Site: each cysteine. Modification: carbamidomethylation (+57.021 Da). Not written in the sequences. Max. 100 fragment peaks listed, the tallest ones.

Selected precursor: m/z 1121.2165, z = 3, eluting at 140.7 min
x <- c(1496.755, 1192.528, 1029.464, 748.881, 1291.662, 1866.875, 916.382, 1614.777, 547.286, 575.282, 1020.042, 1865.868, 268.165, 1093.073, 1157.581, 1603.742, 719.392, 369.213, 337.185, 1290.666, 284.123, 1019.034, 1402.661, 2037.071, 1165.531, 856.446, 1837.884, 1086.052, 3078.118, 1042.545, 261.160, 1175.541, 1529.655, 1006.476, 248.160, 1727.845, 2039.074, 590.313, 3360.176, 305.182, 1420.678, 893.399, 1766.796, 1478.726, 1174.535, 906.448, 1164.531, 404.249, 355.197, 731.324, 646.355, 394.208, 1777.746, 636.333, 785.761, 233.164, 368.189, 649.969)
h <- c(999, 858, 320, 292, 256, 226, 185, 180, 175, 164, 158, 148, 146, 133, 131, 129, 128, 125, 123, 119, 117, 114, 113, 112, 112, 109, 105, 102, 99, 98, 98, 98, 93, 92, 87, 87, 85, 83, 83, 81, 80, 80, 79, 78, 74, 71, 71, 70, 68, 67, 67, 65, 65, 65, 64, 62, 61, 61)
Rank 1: (+42.01)-MDGRLDADLYPLGSGYVPEIDSVHDISVGTK [0.90]
PTMs: acetylation on the N-terminus; Chemical formula: C147H229N37O51S; Monoisotopic mass: 3360.6184 Da; Precursor mass error: +2.8 ppm; Intensity explained: 56%; Bond coverage: 14 of 30; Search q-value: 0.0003; Protein: Polypyrimidine tract-binding protein 1 (PTBP1, A0A671YY51); Precursor neutral mass: 3360.628 Da; Order not fixed by the main ion series: M1-D8, P11-L12, G13-G15, P18-I20, S22-V23, D25-S27, T30-K31
Assignments: y2 at 248.160; internal-PLG at 268.165; y3 at 305.182; internal-PLGS at 355.197; y4 at 404.249; internal-PLGSGY at 575.282; y7 at 719.392; y14++ at 748.881; y8 at 856.446; b8 at 916.382; b9 at 1029.464; y10 at 1042.545; y11 at 1157.581; a10 at 1164.531; b10 at 1192.528; b12 at 1402.661; y14 at 1496.755; b15 at 1603.742; b16 at 1766.796; a17 at 1837.884; b17 at 1865.868; b17 isotope at 1866.875

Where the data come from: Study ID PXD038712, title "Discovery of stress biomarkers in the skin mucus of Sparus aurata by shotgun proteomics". Material from Sparus aurata was analysed. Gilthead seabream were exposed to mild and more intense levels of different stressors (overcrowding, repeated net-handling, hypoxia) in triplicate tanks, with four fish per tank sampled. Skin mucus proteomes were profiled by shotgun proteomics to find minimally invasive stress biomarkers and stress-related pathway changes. The sample: material: skin mucus; treatment: hypoxia. Digested with trypsin. Data were collected on Q Exactive.